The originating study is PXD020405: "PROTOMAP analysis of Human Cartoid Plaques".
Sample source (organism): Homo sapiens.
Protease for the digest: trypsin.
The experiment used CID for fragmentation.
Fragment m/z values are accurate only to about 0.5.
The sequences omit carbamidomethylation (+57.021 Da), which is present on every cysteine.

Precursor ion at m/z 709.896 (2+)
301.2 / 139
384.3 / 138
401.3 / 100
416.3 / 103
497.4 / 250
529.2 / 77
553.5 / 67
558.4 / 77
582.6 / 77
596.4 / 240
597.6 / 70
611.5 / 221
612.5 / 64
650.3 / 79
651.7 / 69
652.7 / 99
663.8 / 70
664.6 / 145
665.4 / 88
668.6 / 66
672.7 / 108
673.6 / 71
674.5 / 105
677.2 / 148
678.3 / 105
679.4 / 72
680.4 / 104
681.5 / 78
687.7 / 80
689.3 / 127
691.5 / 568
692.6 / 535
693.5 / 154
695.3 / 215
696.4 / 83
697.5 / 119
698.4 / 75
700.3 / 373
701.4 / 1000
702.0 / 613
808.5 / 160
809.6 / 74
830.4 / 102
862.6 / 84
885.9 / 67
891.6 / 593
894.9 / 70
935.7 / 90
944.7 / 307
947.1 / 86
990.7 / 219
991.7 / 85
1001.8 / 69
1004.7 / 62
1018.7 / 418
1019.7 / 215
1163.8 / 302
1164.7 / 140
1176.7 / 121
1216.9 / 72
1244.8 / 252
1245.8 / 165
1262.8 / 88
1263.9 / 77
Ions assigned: 401.3 y3 | 611.5 y5 | 1163.8 y10 | 582.6 y10^2 | 1262.8 y11 | 695.3 b6 | 808.5 b7 | 1018.7 b9 | 558.4 b10^2 | 1244.8 b11 | 384.3 y3-NH3 | 497.4 y4-NH3 | 935.7 y8-NH3 | 1001.8 b9-NH3 | 553.5 a5 | 701.4 parent-H2O^2 | 612.5 y5 M+1 | 696.4 b6 M+1 | 809.6 b7 M+1 | 1019.7 b9 M+1 | 1164.7 y10 M+1 | 1245.8 b11 M+1 | 1263.9 y11 M+1
Peptide: RVPNNNLPIPER
Match probability: 99%
Elemental formula: C61H103N21O18 | Calculated monoisotopic mass: 1417.7790 Da | Share of listed intensity explained: 40% | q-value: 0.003 | Neutral mass: 1417.777 Da | Cleavage: one end was not made by the enzyme